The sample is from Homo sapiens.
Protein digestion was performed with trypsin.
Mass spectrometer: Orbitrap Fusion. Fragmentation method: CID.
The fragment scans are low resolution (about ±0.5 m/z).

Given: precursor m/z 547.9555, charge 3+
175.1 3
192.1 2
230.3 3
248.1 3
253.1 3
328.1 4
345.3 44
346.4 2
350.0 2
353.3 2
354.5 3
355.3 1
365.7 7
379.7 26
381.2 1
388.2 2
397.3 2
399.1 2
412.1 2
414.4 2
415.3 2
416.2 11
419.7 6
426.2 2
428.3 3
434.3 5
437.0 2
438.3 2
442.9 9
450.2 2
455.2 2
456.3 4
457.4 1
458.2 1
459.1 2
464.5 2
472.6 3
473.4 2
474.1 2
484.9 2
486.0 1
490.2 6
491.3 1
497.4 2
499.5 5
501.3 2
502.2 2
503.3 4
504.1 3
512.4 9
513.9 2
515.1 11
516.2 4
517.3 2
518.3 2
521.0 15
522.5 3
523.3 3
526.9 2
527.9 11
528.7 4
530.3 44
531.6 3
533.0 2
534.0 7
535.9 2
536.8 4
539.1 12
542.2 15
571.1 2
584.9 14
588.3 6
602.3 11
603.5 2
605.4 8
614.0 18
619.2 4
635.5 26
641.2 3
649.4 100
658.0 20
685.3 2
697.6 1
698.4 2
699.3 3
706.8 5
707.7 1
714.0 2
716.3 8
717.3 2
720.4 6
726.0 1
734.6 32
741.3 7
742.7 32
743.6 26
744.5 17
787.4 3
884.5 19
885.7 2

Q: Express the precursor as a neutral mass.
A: From (m/z − 1.00728) × 3 we get 1640.845 Da.

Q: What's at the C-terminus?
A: R, that is, arginine.

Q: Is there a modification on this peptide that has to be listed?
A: Yes, the peptide has a TMT 6/10/11-plex tag on the N-terminus and acetylation on K11.

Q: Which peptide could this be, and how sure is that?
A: (+229.16)-GEGERPAQNEK(+42.01)R (confidence 0.99)

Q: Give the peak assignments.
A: 649.4 [b(10)^2], 345.3 [y(2)], 734.6 [b(11)^2], 379.7 [b(5)^2], 884.5 [y(7)], 614.0 [y(10)^2], 542.2 [parent-H2O^3], 521.0 [y(8)^2], 584.9 [b(9)^2], 416.2 [b(2)], 602.3 [b(4)], 527.9 [b(8)^2], 442.9 [y(7)^2], 716.3 [y(5)], 588.3 [y(4)], 175.1 [y(1)], 699.3 [y(5)-NH3], 428.3 [b(6)^2], 787.4 [y(6)], 603.5 [b(4) iso1], 717.3 [y(5) iso1]

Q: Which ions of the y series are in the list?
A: y1, y2, y4, y5, y6, y7, y8 and y10.